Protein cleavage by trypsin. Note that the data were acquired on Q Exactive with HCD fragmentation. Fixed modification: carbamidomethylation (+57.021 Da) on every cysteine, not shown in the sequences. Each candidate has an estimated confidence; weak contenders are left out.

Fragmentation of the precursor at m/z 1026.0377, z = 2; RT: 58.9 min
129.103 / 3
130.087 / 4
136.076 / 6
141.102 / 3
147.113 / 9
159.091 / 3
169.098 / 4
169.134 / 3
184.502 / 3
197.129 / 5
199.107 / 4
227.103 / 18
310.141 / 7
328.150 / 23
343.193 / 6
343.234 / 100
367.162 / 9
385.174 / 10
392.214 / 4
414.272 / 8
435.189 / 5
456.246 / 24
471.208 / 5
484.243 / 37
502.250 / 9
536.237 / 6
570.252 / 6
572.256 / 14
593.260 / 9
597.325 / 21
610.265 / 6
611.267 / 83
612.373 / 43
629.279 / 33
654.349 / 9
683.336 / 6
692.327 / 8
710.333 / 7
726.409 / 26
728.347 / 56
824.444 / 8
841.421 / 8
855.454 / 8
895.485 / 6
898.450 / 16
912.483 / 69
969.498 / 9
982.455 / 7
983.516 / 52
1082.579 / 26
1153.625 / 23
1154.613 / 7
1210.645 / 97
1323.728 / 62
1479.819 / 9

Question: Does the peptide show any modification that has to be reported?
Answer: Yes, the peptide is modified: acetylation on the N-terminus.

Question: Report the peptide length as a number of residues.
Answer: The peptide has 21 residues.

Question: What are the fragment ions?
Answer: 147.113 is y1 | 343.234 is y3 | 414.272 is y4 | 612.373 is y6 | 726.409 is y7 | 855.454 is y8 | 912.483 is y9 | 983.516 is y10 | 1082.579 is y11 | 1153.625 is y12 | 1210.645 is y13 | 1323.728 is y14 | 1479.819 is y16 | 471.208 is b4 | 572.256 is b5 | 629.279 is b6 | 728.347 is b7 | 841.421 is b8 | 898.450 is b9 | 969.498 is b10 | 129.103 is y1-H2O | 130.087 is y1-NH3 | 227.103 is b2-H2O | 611.267 is b6-H2O | 710.333 is b7-H2O | 141.102 is int(AP-CO) | 169.098 is int(AP) | 169.134 is int(PV-CO) | 197.129 is int(PV) | 199.107 is int(TP) | 310.141 is int(TPE-H2O) | 328.150 is int(TPE) | 385.174 is int(PETG) | 484.243 is int(PETGV) | 597.325 is int(PETGVI)

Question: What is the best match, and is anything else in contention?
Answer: [Acetyl]-TTPETGVIGAVAGENPTAPVK, 99%

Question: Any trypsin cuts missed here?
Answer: The peptide contains none.

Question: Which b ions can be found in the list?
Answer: b4, b5, b6, b7, b8, b9 and b10.

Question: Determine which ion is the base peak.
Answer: The identity of the m/z 343.234 peak is y3: the last 3 residues (PVK), charge 1+.